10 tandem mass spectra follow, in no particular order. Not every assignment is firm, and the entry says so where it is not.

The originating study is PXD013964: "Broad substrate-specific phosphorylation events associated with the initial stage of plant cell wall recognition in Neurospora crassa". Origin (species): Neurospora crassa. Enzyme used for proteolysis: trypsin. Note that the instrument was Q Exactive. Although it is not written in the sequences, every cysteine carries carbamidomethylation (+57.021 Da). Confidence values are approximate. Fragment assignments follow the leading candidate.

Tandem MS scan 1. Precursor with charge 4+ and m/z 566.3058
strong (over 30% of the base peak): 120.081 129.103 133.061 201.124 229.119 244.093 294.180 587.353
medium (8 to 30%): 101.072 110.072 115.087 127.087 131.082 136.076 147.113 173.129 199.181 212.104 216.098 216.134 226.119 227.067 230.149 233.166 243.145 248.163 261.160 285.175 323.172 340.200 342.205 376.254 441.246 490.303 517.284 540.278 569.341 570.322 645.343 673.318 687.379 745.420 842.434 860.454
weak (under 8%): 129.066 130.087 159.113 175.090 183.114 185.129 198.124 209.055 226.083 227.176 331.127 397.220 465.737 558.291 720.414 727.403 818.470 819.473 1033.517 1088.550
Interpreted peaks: no ion series assigned
Rank 1: unidentified
Neutral mass: 2261.194 Da

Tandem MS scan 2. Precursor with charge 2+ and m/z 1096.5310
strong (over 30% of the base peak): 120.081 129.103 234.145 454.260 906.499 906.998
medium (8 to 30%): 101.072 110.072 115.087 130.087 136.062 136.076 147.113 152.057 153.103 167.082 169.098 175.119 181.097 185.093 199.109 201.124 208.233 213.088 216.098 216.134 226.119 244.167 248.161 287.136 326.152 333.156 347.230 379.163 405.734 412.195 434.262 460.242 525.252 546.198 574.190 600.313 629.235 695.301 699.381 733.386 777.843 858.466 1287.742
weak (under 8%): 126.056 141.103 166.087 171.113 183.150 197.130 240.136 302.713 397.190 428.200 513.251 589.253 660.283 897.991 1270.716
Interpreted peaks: no ion series assigned
Rank 1: not identified
Neutral mass: 2191.047 Da

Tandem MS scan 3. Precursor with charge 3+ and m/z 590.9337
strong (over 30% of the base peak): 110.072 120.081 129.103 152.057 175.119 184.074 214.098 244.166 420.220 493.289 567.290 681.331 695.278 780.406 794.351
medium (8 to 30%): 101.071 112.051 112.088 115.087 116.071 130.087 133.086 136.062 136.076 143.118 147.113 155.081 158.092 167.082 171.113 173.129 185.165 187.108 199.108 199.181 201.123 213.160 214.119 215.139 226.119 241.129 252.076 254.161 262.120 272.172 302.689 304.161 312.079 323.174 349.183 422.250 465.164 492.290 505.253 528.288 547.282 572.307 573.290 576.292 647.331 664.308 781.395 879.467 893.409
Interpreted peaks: no ion series assigned
Rank 1: unknown
Neutral mass: 1769.779 Da

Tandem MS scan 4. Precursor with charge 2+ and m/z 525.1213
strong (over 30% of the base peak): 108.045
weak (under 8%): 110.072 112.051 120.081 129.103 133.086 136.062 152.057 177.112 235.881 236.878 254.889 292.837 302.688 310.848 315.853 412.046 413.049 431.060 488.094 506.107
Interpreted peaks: no ion series assigned
Rank 1: unidentified
Neutral mass: 1048.228 Da

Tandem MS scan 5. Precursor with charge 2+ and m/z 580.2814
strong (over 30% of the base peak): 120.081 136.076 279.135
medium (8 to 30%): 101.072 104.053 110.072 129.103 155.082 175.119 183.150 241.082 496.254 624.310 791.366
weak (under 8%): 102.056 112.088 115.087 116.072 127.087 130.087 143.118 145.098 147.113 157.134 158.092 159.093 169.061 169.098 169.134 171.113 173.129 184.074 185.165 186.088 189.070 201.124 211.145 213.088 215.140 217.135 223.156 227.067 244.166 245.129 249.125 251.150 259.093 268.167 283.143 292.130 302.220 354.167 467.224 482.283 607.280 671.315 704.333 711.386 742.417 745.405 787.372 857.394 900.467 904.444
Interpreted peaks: no ion series assigned
Rank 1: unassigned
Neutral mass: 1158.548 Da

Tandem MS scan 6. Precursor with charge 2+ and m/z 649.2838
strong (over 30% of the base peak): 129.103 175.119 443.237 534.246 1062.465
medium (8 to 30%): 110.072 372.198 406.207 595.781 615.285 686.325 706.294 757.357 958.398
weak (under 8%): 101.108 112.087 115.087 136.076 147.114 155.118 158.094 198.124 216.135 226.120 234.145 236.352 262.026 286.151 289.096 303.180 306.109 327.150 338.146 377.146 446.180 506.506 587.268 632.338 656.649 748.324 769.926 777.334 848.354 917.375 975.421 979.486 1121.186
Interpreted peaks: no ion series assigned
Rank 1: not identified
Neutral mass: 1296.553 Da

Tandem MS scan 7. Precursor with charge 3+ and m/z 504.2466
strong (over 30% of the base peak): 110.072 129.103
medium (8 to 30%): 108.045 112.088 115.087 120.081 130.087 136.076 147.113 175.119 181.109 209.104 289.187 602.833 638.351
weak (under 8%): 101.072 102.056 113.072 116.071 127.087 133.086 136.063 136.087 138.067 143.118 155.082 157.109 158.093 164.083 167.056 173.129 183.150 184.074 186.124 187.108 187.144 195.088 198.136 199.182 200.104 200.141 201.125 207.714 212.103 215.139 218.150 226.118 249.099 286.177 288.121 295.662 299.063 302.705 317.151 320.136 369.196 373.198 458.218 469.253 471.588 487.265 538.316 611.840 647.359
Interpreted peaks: 102.06: immonium E, 110.07: immonium H, 112.09: immonium R-NH3, 157.11: y1-H2O, 158.09: y1-NH3, 175.12: y1, 181.11: a2, 209.10: b2, 320.14: b3-H2O, 469.25: y5-H2O, 471.59: p-H3PO4 3+, 487.27: y5, 538.32: y10-H3PO4 2+, 602.83: y11-H3PO4 2+, 638.35: y12-H3PO4 2+
Rank 1: HAES[Phospho]LIHRPSGAR
Chance of being right: 0.50
Not ruled out: HAESLIHRPS[Phospho]GAR, probability 0.30
The site of the modification is ambiguous.
Neutral mass: 1509.718 Da

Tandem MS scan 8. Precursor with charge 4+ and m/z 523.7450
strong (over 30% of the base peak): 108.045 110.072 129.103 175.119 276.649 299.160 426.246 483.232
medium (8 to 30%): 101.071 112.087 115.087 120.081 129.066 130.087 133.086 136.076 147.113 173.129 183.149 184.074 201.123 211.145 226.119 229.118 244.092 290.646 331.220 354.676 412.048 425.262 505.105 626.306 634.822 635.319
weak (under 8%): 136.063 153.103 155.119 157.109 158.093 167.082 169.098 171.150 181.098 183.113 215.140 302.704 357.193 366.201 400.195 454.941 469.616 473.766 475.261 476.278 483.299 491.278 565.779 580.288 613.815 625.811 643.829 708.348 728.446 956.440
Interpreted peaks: no ion series assigned
Rank 1: unassigned
Neutral mass: 2090.951 Da

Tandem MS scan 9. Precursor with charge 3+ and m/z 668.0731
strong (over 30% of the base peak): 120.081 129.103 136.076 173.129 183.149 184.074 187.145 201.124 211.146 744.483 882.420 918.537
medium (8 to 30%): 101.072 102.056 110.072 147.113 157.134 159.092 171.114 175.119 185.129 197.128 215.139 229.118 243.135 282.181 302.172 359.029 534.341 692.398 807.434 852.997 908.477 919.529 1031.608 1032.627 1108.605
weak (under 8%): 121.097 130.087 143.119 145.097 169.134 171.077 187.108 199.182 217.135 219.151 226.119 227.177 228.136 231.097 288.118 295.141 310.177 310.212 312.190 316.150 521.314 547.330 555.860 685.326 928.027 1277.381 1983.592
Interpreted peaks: no ion series assigned
Rank 1: no peptide assigned
Neutral mass: 2001.197 Da

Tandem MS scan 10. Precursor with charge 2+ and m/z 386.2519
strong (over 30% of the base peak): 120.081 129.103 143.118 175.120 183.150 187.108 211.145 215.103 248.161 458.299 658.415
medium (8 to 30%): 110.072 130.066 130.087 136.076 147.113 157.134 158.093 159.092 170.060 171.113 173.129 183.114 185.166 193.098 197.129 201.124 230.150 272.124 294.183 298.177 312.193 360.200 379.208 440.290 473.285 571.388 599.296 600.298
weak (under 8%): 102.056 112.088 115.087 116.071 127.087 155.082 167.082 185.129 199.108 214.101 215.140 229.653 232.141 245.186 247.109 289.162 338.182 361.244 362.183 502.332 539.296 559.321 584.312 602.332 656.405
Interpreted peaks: 129.10: y1-H2O, 130.09: y1-NH3, 147.11: y1, 173.13: a2, 183.11: b2-H2O, 201.12: b2, 229.65: y4 2+, 230.15: y2-H2O, 248.16: y2, 294.18: PIT-H2O internal, 298.18: SLP internal, 312.19: PIT internal, 361.24: y3, 440.29: y4-H2O, 458.30: y4, 571.39: y5, 658.42: y6
Rank 1: ISLPITK
Chance of being right: 0.95
Not ruled out: none
Precursor mass error: -1.2 ppm; Source protein: Uncharacterized protein (NCU02604, Q7SG16); Location: 145-151; Neutral mass: 770.489 Da